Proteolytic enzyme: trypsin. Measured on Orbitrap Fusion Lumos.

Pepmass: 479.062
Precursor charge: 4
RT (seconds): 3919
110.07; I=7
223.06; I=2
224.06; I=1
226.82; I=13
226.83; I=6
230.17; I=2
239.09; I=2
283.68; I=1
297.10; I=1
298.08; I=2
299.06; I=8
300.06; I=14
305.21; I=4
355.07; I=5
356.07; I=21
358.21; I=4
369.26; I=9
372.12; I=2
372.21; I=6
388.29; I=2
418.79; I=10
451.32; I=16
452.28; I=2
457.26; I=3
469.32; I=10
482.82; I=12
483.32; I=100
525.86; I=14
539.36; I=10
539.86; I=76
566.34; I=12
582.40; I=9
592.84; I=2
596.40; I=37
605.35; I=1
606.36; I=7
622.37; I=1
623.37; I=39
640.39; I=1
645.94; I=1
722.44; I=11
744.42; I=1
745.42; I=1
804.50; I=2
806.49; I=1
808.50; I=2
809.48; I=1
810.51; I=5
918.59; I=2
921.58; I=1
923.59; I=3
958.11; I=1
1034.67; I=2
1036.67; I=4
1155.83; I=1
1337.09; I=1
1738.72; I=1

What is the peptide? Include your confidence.
[+304.2071]-K[+304.2071]VEIIVGDK[+304.2071]
Confidence: 99%
Other possibilities: -

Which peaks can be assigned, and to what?
- y1+, 451.32
- y2+, 566.34
- y2++, 283.68
- y3+, 623.37
- y4+, 722.44
- b1++, 369.26
- b2++, 418.79
- b3++, 483.32
- b4++, 539.86
- b5++, 596.40
- b6++, 645.94
- y3-H2O+, 605.35
- intact tag, 305.21